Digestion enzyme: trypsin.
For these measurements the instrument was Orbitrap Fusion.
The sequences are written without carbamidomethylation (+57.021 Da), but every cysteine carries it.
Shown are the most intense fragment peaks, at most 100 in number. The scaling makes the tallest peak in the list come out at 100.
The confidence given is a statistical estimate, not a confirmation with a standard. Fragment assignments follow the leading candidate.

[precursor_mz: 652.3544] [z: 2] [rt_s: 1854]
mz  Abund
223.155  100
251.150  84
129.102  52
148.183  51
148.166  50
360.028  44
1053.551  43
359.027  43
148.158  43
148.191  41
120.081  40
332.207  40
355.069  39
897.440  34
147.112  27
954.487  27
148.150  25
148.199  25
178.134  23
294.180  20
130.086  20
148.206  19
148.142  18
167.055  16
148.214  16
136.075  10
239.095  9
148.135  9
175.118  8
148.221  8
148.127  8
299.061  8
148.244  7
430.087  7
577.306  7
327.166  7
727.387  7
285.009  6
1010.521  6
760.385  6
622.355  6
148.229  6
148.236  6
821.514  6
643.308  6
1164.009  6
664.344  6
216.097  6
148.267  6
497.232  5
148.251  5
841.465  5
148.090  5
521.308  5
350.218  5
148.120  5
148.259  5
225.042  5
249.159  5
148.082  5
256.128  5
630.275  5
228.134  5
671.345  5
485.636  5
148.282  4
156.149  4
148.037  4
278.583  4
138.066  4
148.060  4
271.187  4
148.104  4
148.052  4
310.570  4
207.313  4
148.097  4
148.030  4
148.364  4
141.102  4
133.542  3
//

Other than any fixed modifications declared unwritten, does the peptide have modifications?
Nope.

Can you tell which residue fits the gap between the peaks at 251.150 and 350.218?
Peak-to-peak difference 99.068; matches valine (V), residue mass 99.068.

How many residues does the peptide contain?
12 residues long.

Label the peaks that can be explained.
y1 +K 147.112
y2 +F 294.180
y4 +NI 521.308
y5 +T 622.355
y9 954.487
y10 +V 1053.551
b2 +HL 251.150
b3 +V 350.218
b9 897.440
b10 +I 1010.521
y1-H2O 129.102
y1-NH3 130.086
b3-H2O 332.207
b6-H2O 577.306
b7-H2O 664.344
a2 223.155
Imm-F 120.081

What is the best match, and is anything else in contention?
HLVGSTSTNIFK, probability 99%

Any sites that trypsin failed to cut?
No missed cleavages.

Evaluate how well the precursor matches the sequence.
The expected m/z is 652.3539, making the error +0.8 ppm.

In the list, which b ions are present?
b2, b3, b9 and b10.